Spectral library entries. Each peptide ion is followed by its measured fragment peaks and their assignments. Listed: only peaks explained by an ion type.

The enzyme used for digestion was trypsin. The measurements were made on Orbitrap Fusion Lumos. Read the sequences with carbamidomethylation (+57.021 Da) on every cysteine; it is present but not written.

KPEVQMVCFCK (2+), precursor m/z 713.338
129.10 348 y1-H2O
130.09 104 y1-NH3
133.04 229 C(cam) immonium
147.11 180 y1
199.11 215 internal-PE-CO
208.15 45 b2-H2O
209.13 107 b2-NH3
226.16 220 b2
227.10 505 internal-PE
228.13 94 internal-VQ
260.11 116 internal-QM
280.11 128 internal-CF-CO
289.13 131 y2-H2O
290.12 59 y2-NH3
307.14 642 y2
308.11 179 internal-CF
326.17 305 internal-PEV
337.19 229 b3-H2O
338.17 51 b3-NH3
339.17 67 internal-EVQ-H2O
355.20 132 b3
357.18 96 internal-EVQ
359.17 174 internal-VQM
391.15 79 internal-MVC
407.18 41 internal-VCF
468.14 108 internal-CFC
488.22 53 internal-EVQM
565.30 74 b5-NH3
582.32 147 b5
585.27 273 internal-PEVQM
614.24 786 y4
684.34 151 internal-PEVQMV
695.35 57 b6-H2O
696.34 113 b6-NH3
784.44 54 a7
795.41 76 b7-NH3
812.43 332 b7
844.35 541 y6
955.39 342 y7-NH3
1071.48 524 y8
1091.54 48 a9
1119.53 182 b9
1182.51 62 y9-H2O
1200.52 392 y9
1279.56 47 b10
1280.56 53 y10-NH3
1297.57 999 y10
Reliability: 99%

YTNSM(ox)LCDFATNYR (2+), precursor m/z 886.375
175.12 211 y1
202.08 59 internal-NS
216.10 60 internal-TN
235.07 66 internal-SM(ox)
237.12 140 a2
247.11 81 b2-H2O
263.10 99 internal-DF
265.12 80 b2
321.15 66 y2-NH3
338.18 103 y2
349.12 56 internal-NSM(ox)
423.13 55 internal-CDF
435.20 71 y3-NH3
448.18 55 b4-H2O
452.22 130 y3
536.25 49 y4-NH3
553.27 224 y4
624.31 231 y5
771.37 795 y6
1046.42 999 y8
1159.51 692 y9
1242.56 177 y10-CH4SO
1329.58 313 y11-CH4SO
Reliability: 99%

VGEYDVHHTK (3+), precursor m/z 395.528
129.10 425 a2
130.09 147 y1-NH3
136.08 999 Y immonium
147.11 279 y1
157.10 96 b2
159.08 459 internal-GE-CO
187.07 272 internal-GE
230.15 64 y2-H2O
237.13 73 internal-VH
239.11 215 internal-HT
248.16 228 y2
251.10 67 internal-YD-CO
275.12 335 internal-HH
279.10 187 internal-YD
352.16 198 internal-DVH
367.21 396 y3-H2O
374.19 100 internal-VHH
376.17 58 internal-HHT
385.22 457 y3
489.22 107 internal-DVHH
504.27 175 y4-H2O
515.22 160 internal-YDVH
522.28 448 y4
603.33 69 y5-H2O
621.34 364 y5
718.36 156 y6-H2O
736.37 559 y6
881.42 179 y7-H2O
899.43 531 y7
1010.47 65 y8-H2O
1085.50 67 y9
Reliability: 99%